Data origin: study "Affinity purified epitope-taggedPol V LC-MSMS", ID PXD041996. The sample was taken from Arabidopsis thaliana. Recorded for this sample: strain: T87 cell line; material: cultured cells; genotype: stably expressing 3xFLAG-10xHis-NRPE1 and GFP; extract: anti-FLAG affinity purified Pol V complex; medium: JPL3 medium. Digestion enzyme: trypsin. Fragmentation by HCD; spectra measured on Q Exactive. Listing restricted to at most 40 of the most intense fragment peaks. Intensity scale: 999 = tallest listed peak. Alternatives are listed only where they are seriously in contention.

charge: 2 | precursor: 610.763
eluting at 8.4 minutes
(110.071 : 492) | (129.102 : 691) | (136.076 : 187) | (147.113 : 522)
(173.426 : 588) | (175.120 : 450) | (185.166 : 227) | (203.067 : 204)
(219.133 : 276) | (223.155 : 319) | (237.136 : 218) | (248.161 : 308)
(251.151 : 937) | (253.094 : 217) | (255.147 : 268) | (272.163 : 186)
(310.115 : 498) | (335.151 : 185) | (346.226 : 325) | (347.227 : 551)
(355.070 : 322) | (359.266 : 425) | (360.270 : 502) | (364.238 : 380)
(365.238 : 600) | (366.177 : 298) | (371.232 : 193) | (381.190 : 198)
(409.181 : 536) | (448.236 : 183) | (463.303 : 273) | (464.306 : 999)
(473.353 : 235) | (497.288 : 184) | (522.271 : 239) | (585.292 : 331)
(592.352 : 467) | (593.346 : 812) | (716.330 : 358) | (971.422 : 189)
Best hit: SDSSQMHIC[+57.0215]R
Certainty: 0.90
Theoretical neutral mass: 1219.5074 Da | Intensity explained: 14% | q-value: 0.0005 | Peptide ends: one end was not made by the enzyme
Annotation:
(110.071 : 492) imm(H) | (129.102 : 691) none | (136.076 : 187) none | (147.113 : 522) none
(173.426 : 588) none | (175.120 : 450) y1+ | (185.166 : 227) none | (203.067 : 204) b2+
(219.133 : 276) none | (223.155 : 319) none | (237.136 : 218) none | (248.161 : 308) none
(251.151 : 937) none | (253.094 : 217) none | (255.147 : 268) none | (272.163 : 186) none
(310.115 : 498) none | (335.151 : 185) y2+ | (346.226 : 325) none | (347.227 : 551) none
(355.070 : 322) none | (359.266 : 425) none | (360.270 : 502) none | (364.238 : 380) none
(365.238 : 600) none | (366.177 : 298) none | (371.232 : 193) none | (381.190 : 198) none
(409.181 : 536) none | (448.236 : 183) y3+ | (463.303 : 273) none | (464.306 : 999) none
(473.353 : 235) none | (497.288 : 184) none | (522.271 : 239) none | (585.292 : 331) y4+
(592.352 : 467) none | (593.346 : 812) none | (716.330 : 358) y5+ | (971.422 : 189) none